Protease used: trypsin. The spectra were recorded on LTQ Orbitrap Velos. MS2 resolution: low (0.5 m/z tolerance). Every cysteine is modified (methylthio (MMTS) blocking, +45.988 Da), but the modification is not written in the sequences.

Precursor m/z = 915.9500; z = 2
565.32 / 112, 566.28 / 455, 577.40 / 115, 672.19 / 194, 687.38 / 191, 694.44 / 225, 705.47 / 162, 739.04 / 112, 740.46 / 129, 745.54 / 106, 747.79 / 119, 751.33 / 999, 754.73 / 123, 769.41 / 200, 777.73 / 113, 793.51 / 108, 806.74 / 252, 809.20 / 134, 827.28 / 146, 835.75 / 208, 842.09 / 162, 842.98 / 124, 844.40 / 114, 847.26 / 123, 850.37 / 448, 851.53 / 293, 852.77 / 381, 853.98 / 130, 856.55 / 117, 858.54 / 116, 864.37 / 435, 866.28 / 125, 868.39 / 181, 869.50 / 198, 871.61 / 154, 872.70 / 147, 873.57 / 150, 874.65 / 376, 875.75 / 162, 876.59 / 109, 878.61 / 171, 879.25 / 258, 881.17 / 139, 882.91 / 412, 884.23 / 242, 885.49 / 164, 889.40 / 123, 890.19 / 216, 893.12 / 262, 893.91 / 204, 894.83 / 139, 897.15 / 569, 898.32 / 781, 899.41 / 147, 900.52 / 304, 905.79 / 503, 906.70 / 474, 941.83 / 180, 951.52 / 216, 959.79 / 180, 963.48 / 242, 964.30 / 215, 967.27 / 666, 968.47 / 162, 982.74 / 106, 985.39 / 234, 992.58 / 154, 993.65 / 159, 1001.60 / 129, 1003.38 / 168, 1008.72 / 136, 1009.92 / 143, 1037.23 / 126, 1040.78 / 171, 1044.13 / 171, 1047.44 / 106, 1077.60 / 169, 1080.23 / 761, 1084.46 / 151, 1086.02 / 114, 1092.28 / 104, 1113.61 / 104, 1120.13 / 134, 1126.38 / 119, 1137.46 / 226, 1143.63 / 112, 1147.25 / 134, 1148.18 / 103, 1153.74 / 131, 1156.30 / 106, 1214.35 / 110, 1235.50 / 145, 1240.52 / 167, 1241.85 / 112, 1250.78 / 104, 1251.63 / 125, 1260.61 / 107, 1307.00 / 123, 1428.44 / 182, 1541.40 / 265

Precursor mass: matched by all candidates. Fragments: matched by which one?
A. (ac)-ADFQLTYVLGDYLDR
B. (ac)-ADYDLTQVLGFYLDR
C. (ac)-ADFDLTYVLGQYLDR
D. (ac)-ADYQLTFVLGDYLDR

C = (ac)-ADFDLTYVLGQYLDR. Looking at matched b and y ions, we get 7 for A, 4 for B, 13 for C and 5 for D.

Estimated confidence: very high
Peaks accounted for: 566.28: y4 | 694.44: y5 | 751.33: y6 | 850.37: b7-H2O or y14-H2O++ | 864.37: y7 | 868.39: b7 | 963.48: y8 | 967.27: b8 | 968.47: b8 isotope | 1080.23: b9 | 1126.38: y9 | 1137.46: b10